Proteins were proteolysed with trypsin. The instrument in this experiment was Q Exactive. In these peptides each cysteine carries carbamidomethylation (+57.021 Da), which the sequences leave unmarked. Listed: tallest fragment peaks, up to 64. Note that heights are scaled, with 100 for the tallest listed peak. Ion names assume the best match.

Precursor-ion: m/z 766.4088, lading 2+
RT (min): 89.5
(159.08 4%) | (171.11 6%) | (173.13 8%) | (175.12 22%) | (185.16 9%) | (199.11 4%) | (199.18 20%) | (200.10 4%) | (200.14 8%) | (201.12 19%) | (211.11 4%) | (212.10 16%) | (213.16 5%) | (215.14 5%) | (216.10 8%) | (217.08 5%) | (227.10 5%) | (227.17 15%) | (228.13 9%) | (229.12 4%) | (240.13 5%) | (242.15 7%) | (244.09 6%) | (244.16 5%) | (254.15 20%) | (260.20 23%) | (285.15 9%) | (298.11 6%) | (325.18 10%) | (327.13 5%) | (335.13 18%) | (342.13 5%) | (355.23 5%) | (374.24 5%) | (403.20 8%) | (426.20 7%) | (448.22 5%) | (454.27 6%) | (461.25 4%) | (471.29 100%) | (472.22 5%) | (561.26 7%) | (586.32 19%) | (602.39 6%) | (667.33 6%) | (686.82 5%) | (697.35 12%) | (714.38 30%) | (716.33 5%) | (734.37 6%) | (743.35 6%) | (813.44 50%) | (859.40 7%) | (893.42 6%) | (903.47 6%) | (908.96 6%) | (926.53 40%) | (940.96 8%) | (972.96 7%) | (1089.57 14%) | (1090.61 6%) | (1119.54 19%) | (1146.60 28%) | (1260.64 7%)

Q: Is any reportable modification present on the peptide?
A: No modifications to list.

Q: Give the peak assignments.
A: 260.20 (y2); 374.24 (y3); 471.29 (y4); 586.32 (y5); 714.38 (y6); 813.44 (y7); 926.53 (y8); 1146.60 (y10); 1260.64 (y11); 159.08 (b2); 454.27 (y4-NH3); 697.35 (y6-NH3); 254.15 (b3-H2O); 426.20 (b5-NH3); 244.16 (a3); 173.13 (SL-CO internal); 185.16 (LV-CO internal); 200.14 (LN-CO internal); 201.12 (SL internal); 212.10 (PN internal); 213.16 (LV internal); 216.10 (QD-CO internal); 228.13 (LN internal); 244.09 (QD internal); 285.15 (LNG internal); 325.18 (PNL internal); 327.13 (DPN internal); 335.13 (NGY internal)

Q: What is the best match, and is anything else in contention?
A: ASLNGYLVQDPNLK, probability 0.99

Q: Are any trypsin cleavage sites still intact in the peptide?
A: No, none.

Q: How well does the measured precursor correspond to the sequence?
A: Taking 766.4094 as the calculated m/z, the error equals -0.8 ppm.

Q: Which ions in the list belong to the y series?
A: y2, y3, y4, y5, y6, y7, y8, y10 and y11.

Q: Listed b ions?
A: b2.